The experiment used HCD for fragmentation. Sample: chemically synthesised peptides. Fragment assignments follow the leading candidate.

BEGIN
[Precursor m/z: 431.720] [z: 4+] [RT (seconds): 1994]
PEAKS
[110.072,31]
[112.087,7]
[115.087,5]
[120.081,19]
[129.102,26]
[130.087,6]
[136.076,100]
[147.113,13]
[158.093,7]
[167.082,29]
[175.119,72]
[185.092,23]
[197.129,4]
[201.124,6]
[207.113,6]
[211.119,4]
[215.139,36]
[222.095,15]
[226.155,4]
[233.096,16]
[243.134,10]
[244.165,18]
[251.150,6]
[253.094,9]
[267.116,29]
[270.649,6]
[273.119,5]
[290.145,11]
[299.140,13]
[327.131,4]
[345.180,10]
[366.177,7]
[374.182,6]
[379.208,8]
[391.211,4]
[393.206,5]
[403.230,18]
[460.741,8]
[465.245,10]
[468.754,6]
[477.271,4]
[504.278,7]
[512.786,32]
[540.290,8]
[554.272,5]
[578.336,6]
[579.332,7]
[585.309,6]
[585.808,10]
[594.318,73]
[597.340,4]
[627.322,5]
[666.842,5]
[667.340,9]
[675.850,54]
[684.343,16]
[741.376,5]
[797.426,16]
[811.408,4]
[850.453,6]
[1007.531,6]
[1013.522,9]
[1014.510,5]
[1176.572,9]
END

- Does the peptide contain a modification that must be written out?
  No modifications to list.

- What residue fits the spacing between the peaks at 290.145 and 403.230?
  Gap: 113.085 | Match: leucine or isoleucine (L/I) | Residue mass: 113.084

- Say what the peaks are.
  175.119: y1
290.145: y2
403.230: y3
540.290: y4
270.649: y4++
627.322: y5
684.343: y6
797.426: y7
477.271: y8++
512.786: y9++
594.318: y10++
675.850: y11++
741.376: y12++
243.134: b2
158.093: y1-NH3
273.119: y2-NH3
468.754: y8-NH3++
1007.531: y9-NH3
504.278: y9-NH3++
585.309: y10-H2O++
585.808: y10-NH3++
666.842: y11-H2O++
667.340: y11-NH3++
215.139: a2
251.150: int(HL)
299.140: int(YY-CO)
327.131: int(YY)
366.177: int(HLD)
391.211: int(YAR)
554.272: int(YYAR)
110.072: immonium H
112.087: immonium R-NH3
136.076: immonium Y

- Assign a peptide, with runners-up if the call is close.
  LEMYYARLGSHLDR
Est. probability: 0.99

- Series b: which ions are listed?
  b2.